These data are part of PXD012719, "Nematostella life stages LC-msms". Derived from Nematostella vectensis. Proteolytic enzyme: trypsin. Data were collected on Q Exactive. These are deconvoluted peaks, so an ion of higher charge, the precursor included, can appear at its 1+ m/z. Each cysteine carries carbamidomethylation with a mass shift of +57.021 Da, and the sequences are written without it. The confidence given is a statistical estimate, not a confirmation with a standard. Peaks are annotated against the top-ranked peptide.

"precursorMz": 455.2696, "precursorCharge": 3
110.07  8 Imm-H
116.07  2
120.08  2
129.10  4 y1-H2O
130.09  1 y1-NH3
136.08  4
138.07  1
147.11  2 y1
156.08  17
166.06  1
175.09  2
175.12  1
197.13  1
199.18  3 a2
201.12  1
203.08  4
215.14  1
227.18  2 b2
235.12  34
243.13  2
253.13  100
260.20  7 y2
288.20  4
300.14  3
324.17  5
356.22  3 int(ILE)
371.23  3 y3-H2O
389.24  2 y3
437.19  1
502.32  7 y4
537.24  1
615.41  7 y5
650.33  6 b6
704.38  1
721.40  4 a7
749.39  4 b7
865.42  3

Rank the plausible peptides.
LIHNDGVILELK, 99%

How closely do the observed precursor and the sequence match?
Error -0.1 ppm vs. calculated m/z 455.2696.

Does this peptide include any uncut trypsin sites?
Missed cleavages: none.

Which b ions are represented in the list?
b2, b6 and b7.